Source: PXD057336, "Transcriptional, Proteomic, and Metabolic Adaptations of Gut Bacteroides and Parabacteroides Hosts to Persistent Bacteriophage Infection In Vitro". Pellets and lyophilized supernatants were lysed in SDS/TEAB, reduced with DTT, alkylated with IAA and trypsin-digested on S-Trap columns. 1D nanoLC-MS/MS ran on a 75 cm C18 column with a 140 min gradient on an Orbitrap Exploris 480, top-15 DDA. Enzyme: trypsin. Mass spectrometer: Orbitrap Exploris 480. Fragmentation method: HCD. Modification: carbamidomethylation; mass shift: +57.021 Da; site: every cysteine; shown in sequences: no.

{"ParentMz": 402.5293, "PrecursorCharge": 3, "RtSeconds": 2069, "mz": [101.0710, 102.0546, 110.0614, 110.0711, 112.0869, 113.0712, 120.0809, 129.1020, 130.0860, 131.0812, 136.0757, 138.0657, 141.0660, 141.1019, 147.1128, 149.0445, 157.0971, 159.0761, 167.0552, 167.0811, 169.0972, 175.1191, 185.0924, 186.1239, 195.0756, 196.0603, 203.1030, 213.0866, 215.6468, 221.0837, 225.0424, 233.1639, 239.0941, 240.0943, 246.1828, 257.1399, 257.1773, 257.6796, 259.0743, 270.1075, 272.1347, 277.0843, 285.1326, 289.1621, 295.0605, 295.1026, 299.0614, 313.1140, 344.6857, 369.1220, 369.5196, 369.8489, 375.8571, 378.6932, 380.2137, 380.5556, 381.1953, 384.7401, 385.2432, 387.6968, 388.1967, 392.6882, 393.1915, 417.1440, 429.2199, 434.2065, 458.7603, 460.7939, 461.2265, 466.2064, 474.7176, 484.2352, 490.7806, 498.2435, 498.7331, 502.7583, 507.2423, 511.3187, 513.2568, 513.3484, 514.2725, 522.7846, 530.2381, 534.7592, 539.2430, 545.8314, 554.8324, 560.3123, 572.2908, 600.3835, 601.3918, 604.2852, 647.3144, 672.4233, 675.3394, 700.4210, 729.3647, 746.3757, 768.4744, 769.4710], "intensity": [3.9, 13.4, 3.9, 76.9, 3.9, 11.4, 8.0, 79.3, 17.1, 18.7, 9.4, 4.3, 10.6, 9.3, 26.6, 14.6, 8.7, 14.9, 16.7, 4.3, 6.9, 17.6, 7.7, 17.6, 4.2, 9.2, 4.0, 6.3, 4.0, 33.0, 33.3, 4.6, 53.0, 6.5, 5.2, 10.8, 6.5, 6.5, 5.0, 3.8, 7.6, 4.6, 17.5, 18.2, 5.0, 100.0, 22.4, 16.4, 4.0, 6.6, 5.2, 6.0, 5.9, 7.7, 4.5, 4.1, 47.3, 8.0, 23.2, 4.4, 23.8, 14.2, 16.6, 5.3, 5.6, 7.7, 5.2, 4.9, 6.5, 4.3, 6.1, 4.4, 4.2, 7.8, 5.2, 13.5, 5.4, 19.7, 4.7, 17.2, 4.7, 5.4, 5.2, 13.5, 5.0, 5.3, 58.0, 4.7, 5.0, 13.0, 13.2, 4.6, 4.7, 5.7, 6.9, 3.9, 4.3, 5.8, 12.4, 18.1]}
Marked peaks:
m/z 147.11: y(1)+
m/z 461.23: y(7)++
m/z 534.76: y(8)++
m/z 285.13: b(2)+
m/z 392.69: b(6)++
m/z 466.21: b(7)++
m/z 530.24: b(8)++
m/z 129.10: y(1)-H2O+
m/z 130.09: y(1)-NH3+
m/z 502.76: y(8)-CH4SO++
m/z 380.21: b(3)-H2O+
m/z 257.14: a(2)+
m/z 381.20: parent-CH4SO+++
m/z 101.07: imm. Q
m/z 110.07: imm. H
m/z 112.09: imm. R-NH3
m/z 120.08: imm. F
Plausible peptides: {"HFIDRDM(+15.99)QK": 0.99}
Modifications: oxidation on M7
Molecular formula: C51H80N16O16S
Bond coverage: 5 of 8
Precursor neutral mass: 1204.566 Da
Residues the ladder does not order: I3-D6